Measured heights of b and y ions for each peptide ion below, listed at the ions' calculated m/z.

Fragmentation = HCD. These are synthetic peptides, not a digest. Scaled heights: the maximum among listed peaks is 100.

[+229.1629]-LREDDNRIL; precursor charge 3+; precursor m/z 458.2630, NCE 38
132.102   19% y(1)
245.186   5% y(2)
250.181   19% b(2)++
314.703   9% b(3)++
343.254   23% b(1)
372.216   83% b(4)++
401.287   7% y(3)
429.730   100% b(5)++
486.751   29% b(6)++
515.330   55% y(4)
515.767   5% y(8)++
564.802   2% b(7)++
630.357   17% y(5)
745.384   6% y(6)
858.452   1% b(5)
874.427   5% y(7)
972.495   3% b(6)

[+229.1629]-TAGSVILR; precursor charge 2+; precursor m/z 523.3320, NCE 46
175.119   100% y(1)
288.203   9% y(2)
331.218   16% b(1)
358.227   2% y(7)++
401.287   4% y(3)
402.255   8% b(2)
459.276   13% b(3)
546.308   84% b(4)
644.409   8% y(6)
645.377   41% b(5)
715.446   8% y(7)
758.461   10% b(6)

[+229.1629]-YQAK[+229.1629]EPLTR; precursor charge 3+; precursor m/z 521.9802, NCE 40
175.119   53% y(1)
276.167   5% y(2)
393.234   14% b(1)
475.297   28% b(4)++
486.303   50% y(4)
486.806   2% y(6)++
521.292   17% b(2)
522.324   100% y(7)++
539.818   59% b(5)++
586.353   13% y(8)++
588.345   11% b(6)++
592.329   8% b(3)
615.346   4% y(5)
644.887   13% b(7)++
695.411   12% b(8)++
972.604   1% y(6)
1043.641   3% y(7)
1078.630   1% b(5)
1171.700   1% y(8)

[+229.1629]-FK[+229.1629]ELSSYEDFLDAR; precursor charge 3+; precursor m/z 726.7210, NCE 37
175.119   18% y(1)
246.156   100% y(2)
361.183   2% y(3)
367.752   3% b(2)++
377.239   3% b(1)
432.273   18% b(3)++
488.815   7% b(4)++
532.331   8% b(5)++
575.847   10% b(6)++
621.336   18% y(5)
657.379   6% b(7)++
721.900   8% b(8)++
736.362   4% y(6)
779.414   42% b(9)++
852.948   7% b(10)++
863.539   2% b(3)
865.405   2% y(7)
901.462   1% y(13)++
909.490   2% b(11)++
967.003   14% b(12)++
976.623   1% b(4)
1002.522   2% b(13)++
1028.468   2% y(8)
1115.500   2% y(9)
1202.532   2% y(10)
1315.616   1% y(11)

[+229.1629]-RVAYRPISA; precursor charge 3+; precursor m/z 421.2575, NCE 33
177.087   100% y(2)
193.639   44% b(1)++
243.174   6% b(2)++
278.692   12% b(3)++
360.224   25% b(4)++
387.224   9% y(4)
438.274   16% b(5)++
486.801   28% b(6)++
543.325   16% y(5)
706.388   19% y(6)
719.440   3% b(4)
777.425   16% y(7)
876.494   16% y(8)

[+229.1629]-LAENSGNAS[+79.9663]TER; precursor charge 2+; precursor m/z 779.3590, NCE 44
175.119   100% y(1)
304.162   9% y(2)
343.254   56% b(1)
405.209   8% y(3)
414.291   36% b(2)
543.334   23% b(3)
657.377   19% b(4)
744.409   11% b(5)
801.430   11% b(6)
915.473   10% b(7)

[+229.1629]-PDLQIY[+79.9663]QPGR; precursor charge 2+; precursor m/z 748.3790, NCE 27
175.119   20% y(1)
232.140   3% y(2)
329.193   40% y(3)
442.250   100% b(2)
457.252   8% y(4)
555.334   19% b(3)
683.393   19% b(4)
700.281   12% y(5)
796.477   16% b(5)
813.365   12% y(6)
941.424   4% y(7)
1039.506   9% b(6)
1054.508   53% y(8)
1167.565   24% b(7)
1321.639   8% b(9)

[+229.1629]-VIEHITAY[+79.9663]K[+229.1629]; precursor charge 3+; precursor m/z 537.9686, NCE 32
329.239   3% b(1)
345.675   9% y(3)++
354.716   100% b(4)++
376.276   12% y(1)
396.199   20% y(4)++
411.258   16% b(5)++
442.323   5% b(2)
461.782   20% b(6)++
497.300   4% b(7)++
521.270   2% y(6)++
571.365   46% b(3)
618.815   2% b(8)++
619.305   24% y(2)
690.343   30% y(3)
708.424   41% b(4)
791.390   63% y(4)
821.508   4% b(5)
904.474   5% y(5)

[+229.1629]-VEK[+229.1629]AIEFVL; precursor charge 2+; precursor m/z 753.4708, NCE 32
231.170   4% y(2)
329.239   6% b(1)
443.792   11% b(4)++
458.281   5% b(2)
500.334   21% b(5)++
564.855   72% b(6)++
638.389   100% b(7)++
687.924   91% b(8)++
886.576   2% b(4)
999.660   2% b(5)
1048.660   1% y(7)
1128.703   4% b(6)
1177.703   2% y(8)
1275.771   1% b(7)

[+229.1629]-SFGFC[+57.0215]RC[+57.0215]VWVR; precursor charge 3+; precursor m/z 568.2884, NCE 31
175.119   98% y(1)
274.187   11% y(2)
317.202   7% b(1)
360.187   4% y(5)++
438.237   5% y(6)++
460.267   30% y(3)
464.271   10% b(2)
492.750   27% b(6)++
518.252   3% y(7)++
521.292   36% b(3)
559.335   16% y(4)
572.765   12% b(7)++
620.297   5% y(9)++
622.299   52% b(8)++
668.361   38% b(4)
693.832   16% y(10)++
715.339   100% b(9)++
719.366   39% y(5)
764.873   73% b(10)++
828.391   10% b(5)

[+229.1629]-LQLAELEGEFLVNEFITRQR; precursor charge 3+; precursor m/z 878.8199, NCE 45
175.119   25% y(1)
280.667   1% y(4)++
303.178   11% y(2)
343.254   36% b(1)
410.743   5% y(6)++
459.279   2% y(3)
471.313   65% b(2)
475.264   1% y(7)++
532.286   1% y(8)++
560.326   3% y(4)
581.820   2% y(9)++
584.397   50% b(3)
638.362   2% y(10)++
655.434   47% b(4)
673.410   2% y(5)
711.896   2% y(11)++
784.477   100% b(5)
804.928   2% y(13)++
820.479   3% y(6)
897.561   25% b(6)
925.992   2% y(15)++
949.521   1% y(7)
1026.603   16% b(7)
1063.564   3% y(8)
1083.625   17% b(8)
1146.603   6% y(19)++
1162.633   2% y(9)
1212.667   18% b(9)
1275.717   1% y(10)
1359.736   3% b(10)

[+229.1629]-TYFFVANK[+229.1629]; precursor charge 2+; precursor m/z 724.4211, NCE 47
331.218   100% b(1)
376.276   34% y(1)
490.319   20% y(2)
494.281   91% b(2)
561.356   24% y(3)
641.350   72% b(3)
660.424   9% y(4)
788.418   31% b(4)
807.493   4% y(5)
887.486   9% b(5)
954.561   2% y(6)
958.524   2% b(6)

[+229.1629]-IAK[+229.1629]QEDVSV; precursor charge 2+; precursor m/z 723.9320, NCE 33
205.118   2% y(2)
343.254   8% b(1)
414.291   3% b(2)
450.308   4% b(4)++
514.829   10% b(5)++
572.342   100% b(6)++
621.877   31% b(7)++
665.393   20% b(8)++
1033.573   2% y(7)
1104.610   5% y(8)

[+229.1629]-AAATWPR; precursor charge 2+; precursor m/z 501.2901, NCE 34
175.119   56% y(1)
272.172   28% y(2)
301.207   24% b(1)
372.244   16% b(2)
443.282   31% b(3)
458.251   8% y(3)
544.329   100% b(4)
559.299   6% y(4)
630.336   8% y(5)
701.373   24% y(6)
730.409   52% b(5)